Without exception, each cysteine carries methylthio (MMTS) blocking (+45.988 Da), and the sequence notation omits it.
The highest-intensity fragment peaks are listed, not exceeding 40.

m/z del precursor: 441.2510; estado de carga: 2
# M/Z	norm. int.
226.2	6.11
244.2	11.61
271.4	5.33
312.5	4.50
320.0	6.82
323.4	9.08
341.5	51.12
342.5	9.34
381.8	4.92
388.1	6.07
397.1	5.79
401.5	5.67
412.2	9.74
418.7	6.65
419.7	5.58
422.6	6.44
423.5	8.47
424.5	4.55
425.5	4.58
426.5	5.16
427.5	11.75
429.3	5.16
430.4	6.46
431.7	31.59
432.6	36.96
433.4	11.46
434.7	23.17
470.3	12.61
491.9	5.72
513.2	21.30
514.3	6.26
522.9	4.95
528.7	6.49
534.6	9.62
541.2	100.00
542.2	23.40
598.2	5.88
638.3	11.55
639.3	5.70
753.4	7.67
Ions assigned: y2 +PK (244.2) | y3 +P (341.5) | y4 +A (412.2) | b5 (470.3) | b6 +A (541.2) | b7 +P (638.3) | y2-H2O (226.2) | a6 (513.2) | parent-H2O++ (432.6) | b6 iso1 (542.2) | b7 iso1 (639.3)
Best hit: RGGAQAPPK
Estimated confidence: high, 99%
Calculated monoisotopic mass: 880.4879 Da
Precursor error: -0.5 ppm
Bonds covered: 3 of 8
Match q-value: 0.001
Precursor neutral mass: 880.487 Da

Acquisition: The sample comes from Bemisia tabaci. Conditions of this sample: material: whole adult insects; medium: cotton seedlings. The proteins had been digested by trypsin. Instrument | LTQ Orbitrap Velos. The fragment scans are low resolution (about ±0.5 m/z).